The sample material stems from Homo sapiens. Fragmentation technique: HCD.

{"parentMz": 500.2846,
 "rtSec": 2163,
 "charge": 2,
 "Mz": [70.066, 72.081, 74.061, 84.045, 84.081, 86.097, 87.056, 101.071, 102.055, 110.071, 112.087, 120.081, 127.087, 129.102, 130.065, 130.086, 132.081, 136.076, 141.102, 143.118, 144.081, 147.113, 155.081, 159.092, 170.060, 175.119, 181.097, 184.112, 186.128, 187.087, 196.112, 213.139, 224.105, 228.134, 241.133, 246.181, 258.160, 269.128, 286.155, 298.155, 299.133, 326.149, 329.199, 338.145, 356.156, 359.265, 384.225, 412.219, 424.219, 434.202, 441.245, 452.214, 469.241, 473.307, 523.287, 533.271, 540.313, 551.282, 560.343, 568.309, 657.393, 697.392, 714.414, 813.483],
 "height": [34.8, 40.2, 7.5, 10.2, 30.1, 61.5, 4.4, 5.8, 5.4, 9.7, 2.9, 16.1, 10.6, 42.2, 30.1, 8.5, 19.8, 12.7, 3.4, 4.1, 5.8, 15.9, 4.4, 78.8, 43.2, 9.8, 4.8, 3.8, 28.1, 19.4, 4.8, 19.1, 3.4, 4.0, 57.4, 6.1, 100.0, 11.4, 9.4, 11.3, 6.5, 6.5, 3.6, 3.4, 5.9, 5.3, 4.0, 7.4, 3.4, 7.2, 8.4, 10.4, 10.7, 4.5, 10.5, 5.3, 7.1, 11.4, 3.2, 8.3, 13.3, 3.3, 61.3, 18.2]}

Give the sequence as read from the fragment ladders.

At charge 2+, a precursor m/z of 500.2846 gives a neutral mass of 998.555 Da.

We read the y series from the C-terminus, starting from water plus a proton (19.018):
y1 147.113: +128.095 = K
y2 246.181: +99.068 = V
y3 359.265: +113.084 = L/I
y4 473.307: +114.042 = N
y5 560.343: +87.036 = S
y6 657.393: +97.050 = P
y7 714.414: +57.021 = G
y8 813.483: +99.069 = V
What is left from the last y ion to MH+: 186.08 = W

The matched peptide is WVGPSNLVK, calculated mass 998.555 Da. These steps cannot tell L from I.

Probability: 99%
Labelled peaks:
y1: 147.113
y2: 246.181
y3: 359.265
y4: 473.307
y5: 560.343
y6: 657.393
y6^2+: 329.199
y7: 714.414
y8: 813.483
b2: 286.155
y1-H2O: 129.102
y1-NH3: 130.086
y7-NH3: 697.392
a2: 258.160
internal-GP-CO: 127.087
internal-GP: 155.081
internal-NL: 228.134
internal-PSN: 299.133
internal-GPSN: 356.156
internal-PSNL: 412.219
immonium P: 70.066
immonium V: 72.081
immonium K-NH3: 84.081
immonium L/I: 86.097
immonium N: 87.056
immonium W: 159.092